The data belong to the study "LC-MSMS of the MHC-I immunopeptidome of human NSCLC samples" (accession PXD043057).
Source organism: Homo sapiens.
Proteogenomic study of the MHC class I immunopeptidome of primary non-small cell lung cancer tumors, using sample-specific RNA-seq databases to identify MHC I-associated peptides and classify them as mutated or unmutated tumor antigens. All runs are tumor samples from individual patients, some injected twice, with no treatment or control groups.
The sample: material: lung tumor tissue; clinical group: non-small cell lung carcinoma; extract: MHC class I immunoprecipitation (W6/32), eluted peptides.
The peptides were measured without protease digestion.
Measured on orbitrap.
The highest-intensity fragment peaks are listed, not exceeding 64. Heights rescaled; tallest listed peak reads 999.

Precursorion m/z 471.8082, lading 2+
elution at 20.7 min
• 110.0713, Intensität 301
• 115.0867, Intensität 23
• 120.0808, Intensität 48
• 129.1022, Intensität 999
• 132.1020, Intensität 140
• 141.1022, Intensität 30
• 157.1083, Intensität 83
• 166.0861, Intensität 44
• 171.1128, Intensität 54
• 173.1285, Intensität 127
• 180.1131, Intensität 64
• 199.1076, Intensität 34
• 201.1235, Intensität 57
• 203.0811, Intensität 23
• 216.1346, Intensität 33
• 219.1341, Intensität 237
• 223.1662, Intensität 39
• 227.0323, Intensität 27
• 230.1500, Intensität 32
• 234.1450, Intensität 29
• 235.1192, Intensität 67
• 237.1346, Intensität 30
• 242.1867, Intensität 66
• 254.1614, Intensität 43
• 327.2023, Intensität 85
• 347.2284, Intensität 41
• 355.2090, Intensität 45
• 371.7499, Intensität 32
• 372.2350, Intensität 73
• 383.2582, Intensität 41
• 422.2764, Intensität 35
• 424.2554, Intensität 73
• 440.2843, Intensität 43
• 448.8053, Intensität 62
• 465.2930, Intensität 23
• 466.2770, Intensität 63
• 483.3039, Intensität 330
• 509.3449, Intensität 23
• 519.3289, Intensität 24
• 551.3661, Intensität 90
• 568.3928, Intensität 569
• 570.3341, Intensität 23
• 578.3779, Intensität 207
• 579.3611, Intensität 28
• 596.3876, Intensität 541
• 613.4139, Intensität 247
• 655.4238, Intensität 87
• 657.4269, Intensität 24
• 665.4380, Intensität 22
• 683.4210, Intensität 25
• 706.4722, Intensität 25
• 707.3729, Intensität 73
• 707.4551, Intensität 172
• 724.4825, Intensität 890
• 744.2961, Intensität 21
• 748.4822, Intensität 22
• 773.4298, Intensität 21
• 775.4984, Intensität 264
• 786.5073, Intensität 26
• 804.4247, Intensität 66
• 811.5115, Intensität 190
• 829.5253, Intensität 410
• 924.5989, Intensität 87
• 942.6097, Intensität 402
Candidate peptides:
  RPTKLKSL (confidence 99%)
PTMs: none
Formula: C42H79N13O11
Monoisotopic mass: 941.6022 Da
Error: -0.4 ppm
Explained intensity: 51%
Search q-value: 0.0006
Order taken from the database: none
Ion assignments: b6 at 724.4825, a5 at 568.3928, b5 at 596.3876, precursor at 942.6097, b4 at 483.3039, y2 at 219.1341, b5-H2O at 578.3779, b7 at 811.5115, b6-NH3 at 707.4551, y1 at 132.1020, PTK internal at 327.2023, b4-NH3 at 466.2770, y2-H2O at 201.1235, b3 at 355.2090, PTKL internal at 440.2843, b2 at 254.1614, y3 at 347.2284, b2-NH3 at 237.1346, b5-NH3 at 579.3611, y7 at 786.5073, b6-H2O at 706.4722, b4-H2O at 465.2930